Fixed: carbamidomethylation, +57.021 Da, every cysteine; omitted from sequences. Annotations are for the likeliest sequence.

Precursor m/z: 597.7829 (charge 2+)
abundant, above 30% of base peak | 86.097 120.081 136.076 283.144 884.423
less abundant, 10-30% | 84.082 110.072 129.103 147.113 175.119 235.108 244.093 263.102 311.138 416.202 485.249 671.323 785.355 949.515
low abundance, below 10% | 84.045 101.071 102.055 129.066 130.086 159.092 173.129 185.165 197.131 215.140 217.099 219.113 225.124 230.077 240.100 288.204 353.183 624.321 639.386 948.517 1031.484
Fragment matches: 120.08 immonium F | 136.08 immonium Y | 283.14 a2 | 884.42 y7 | 785.36 y6 | 311.14 b2 | 235.11 int DF-CO | 263.10 int DF | 485.25 y3 | 175.12 y1 | 1031.48 y8
Likeliest peptide: YFVNADFYR (0.99)
Matched intensity: 58%
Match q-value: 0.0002

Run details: Organism of origin: Drosophila melanogaster. Recorded for this sample: material: flight muscle. For digestion, trypsin was used. Fragmentation by HCD; spectra measured on Q Exactive HF.